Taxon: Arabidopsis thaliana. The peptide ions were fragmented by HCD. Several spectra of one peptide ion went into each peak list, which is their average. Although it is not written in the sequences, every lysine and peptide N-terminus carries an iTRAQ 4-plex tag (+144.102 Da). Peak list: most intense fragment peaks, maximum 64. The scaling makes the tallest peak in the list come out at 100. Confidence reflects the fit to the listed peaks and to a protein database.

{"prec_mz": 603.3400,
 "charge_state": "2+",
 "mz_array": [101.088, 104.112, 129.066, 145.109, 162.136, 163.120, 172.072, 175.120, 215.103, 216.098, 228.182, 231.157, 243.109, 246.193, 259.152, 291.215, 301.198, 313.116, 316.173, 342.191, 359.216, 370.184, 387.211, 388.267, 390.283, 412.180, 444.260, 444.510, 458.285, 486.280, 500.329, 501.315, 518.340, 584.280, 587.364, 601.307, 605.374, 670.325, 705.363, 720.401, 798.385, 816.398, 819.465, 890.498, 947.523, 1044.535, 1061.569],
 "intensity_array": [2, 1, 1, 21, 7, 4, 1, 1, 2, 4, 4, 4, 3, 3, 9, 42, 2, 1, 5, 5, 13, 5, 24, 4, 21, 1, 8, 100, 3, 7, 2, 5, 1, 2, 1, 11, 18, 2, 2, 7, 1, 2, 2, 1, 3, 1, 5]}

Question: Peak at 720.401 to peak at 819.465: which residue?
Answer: The residue mass of valine (V) is 99.068, which matches the gap of 99.064.

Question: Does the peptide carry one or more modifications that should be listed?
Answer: Nope.

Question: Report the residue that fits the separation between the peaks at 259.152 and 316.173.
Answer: Gap 57.021: glycine (G), residue mass 57.021.

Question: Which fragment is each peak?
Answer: y1 = 291.215 | y2 = 390.283 | y3 = 518.340 | y4 = 605.374 | y5 = 720.401 | y6 = 819.465 | y7 = 890.498 | y8 = 947.523 | b1 = 259.152 | b2 = 316.173 | b3 = 387.211 | b4 = 486.280 | b5 = 601.307 | b7 = 816.398 | y3-H2O = 500.329 | y3-NH3 = 501.315 | y4-H2O = 587.364 | b3-NH3 = 370.184 | b5-NH3 = 584.280 | b6-H2O = 670.325 | b7-H2O = 798.385 | a1 = 231.157 | a3 = 359.216 | a4 = 458.285 | int GA = 129.066 | int VD = 215.103 | int SQ = 216.098 | whole tag = 145.109

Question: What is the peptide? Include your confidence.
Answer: NGAVDSQVK (confidence 0.99)

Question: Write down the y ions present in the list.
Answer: y1, y2, y3, y4, y5, y6, y7 and y8.